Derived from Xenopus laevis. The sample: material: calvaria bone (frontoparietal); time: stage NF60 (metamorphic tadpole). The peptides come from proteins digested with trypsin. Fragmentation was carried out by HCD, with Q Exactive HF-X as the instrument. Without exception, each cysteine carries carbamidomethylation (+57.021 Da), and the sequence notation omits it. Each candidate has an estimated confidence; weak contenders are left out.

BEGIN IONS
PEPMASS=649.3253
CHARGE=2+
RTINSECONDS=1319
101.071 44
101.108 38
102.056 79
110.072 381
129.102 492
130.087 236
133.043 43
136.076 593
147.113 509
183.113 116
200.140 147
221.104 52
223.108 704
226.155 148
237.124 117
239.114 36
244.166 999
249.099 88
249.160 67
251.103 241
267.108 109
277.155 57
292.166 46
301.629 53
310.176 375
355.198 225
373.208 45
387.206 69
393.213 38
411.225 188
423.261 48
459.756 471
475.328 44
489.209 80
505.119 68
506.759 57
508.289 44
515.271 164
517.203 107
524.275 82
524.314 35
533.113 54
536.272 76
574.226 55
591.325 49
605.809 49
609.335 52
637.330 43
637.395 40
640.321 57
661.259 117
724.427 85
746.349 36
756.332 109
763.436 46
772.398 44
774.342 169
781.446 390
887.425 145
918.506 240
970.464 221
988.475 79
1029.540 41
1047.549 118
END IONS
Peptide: SYEHGSLLTYK (near certain, 99%)
PTMs: none
Chemical formula: C59H88N14O19
Monoisotopic mass: 1296.6350 Da
Matched intensity: 72%
Cleavages seen: 10 of 10
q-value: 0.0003
Observed mass: 1296.636 Da
Fragment matches: 101.108 is immonium K | 102.056 is immonium E | 110.072 is immonium H | 129.102 is y1-H2O | 130.087 is y1-NH3 | 136.076 is immonium Y | 147.113 is y1 | 223.108 is a2 | 239.114 is int EH-CO | 249.099 is int EH-H2O | 251.103 is b2 | 267.108 is int EH | 292.166 is y2-H2O | 310.176 is y2 | 393.213 is y3-H2O | 411.225 is y3 | 459.756 is y8^2+ | 489.209 is a4 | 515.271 is y9-H2O^2+ | 517.203 is b4 | 524.275 is y9^2+ | 524.314 is y4 | 574.226 is b5 | 605.809 is y10^2+ | 637.395 is y5 | 640.321 is prec-H2O^2+ | 661.259 is b6 | 724.427 is y6 | 746.349 is a7 | 756.332 is b7-H2O | 763.436 is y7-H2O | 774.342 is b7 | 781.446 is y7 | 887.425 is b8 | 918.506 is y8 | 970.464 is b9-H2O | 988.475 is b9 | 1029.540 is y9-H2O | 1047.549 is y9